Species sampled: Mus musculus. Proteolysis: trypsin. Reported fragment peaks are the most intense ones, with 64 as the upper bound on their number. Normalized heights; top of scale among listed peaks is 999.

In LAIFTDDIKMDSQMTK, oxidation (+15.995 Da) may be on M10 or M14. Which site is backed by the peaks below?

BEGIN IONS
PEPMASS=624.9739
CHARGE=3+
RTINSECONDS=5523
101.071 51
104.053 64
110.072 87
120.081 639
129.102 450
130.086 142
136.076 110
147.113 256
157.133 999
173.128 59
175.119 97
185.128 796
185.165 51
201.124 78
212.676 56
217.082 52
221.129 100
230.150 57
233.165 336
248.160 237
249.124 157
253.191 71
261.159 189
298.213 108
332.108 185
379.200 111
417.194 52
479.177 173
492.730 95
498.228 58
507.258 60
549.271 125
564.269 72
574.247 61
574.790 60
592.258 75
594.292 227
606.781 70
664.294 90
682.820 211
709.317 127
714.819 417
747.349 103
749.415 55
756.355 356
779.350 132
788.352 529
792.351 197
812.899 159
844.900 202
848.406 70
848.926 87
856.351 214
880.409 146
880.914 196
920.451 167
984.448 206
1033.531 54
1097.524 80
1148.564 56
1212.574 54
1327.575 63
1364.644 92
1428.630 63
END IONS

Answer: M10 (LAIFTDDIKM[+15.9949]DSQMTK). Ion evidence (y3 at 379.200, y5 at 594.292 and y6 at 709.317) fits M10, not M14.

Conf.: 99%
Interpreted peaks:
ion	m/z
y1	147.113
y2	248.160
y3	379.200
y4	507.258
y5	594.292
y6	709.317
y7	856.351
y8	984.448
y8^2+	492.730
y9	1097.524
y9^2+	549.271
y10^2+	606.781
y11	1327.575
y11^2+	664.294
y12	1428.630
y12^2+	714.819
y13^2+	788.352
y14^2+	844.900
y15^2+	880.409
b2	185.128
b3	298.213
y1-18	129.102
y1-17	130.086
y2-18	230.150
y7-64	792.351
y8-64	920.451
y9-64	1033.531
y10-64	1148.564
y12-64^2+	682.820
y13-64^2+	756.355
y13-18^2+	779.350
y14-64^2+	812.899
a2	157.133
internal-TD	217.082
internal-FT-28	221.129
internal-IF-28	233.165
internal-FT	249.124
internal-IF	261.159
internal-TDD	332.108
internal-FTDD	479.177
imm(Q)	101.071
imm(M)	104.053
imm(F)	120.081
y15^2+ 13C	880.914